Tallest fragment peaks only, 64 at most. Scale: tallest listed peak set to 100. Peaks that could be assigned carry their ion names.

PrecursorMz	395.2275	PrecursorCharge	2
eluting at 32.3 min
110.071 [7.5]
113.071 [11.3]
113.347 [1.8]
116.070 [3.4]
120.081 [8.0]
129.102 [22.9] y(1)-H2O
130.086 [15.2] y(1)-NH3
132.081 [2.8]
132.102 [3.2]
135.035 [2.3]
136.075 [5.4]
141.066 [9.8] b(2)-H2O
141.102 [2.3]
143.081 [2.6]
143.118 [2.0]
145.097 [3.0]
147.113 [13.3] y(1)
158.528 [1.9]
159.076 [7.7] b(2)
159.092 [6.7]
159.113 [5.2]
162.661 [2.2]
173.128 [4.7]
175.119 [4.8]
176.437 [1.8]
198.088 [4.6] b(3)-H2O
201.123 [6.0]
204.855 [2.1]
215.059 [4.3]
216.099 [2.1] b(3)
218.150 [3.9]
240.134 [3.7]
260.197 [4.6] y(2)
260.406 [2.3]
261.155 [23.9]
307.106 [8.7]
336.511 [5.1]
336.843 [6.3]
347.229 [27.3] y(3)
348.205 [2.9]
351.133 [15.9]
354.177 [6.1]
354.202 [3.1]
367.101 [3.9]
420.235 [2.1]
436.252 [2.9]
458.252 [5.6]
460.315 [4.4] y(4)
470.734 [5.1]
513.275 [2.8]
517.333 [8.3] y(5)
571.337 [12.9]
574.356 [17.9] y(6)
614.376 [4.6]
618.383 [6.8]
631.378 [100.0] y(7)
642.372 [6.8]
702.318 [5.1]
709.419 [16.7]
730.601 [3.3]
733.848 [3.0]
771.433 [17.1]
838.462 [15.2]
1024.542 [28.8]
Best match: GTGGGISLK
Confidence in the match: very high
PTMs: none
Molecular formula: C33H60N10O12
Explained intensity: 43%
Protein: Methylthioribulose-1-phosphate dehydratase (APIP, Q96GX9)
Protein's organism: Homo sapiens
Order taken from the database: G1-T2

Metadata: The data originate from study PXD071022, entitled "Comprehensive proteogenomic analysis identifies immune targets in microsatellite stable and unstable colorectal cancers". The sample was sourced from Homo sapiens. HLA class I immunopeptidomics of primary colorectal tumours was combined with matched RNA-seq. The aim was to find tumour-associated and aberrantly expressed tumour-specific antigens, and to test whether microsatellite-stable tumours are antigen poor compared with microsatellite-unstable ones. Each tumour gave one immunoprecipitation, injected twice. The peptides were measured without protease digestion. The spectra were recorded on Orbitrap Ascend.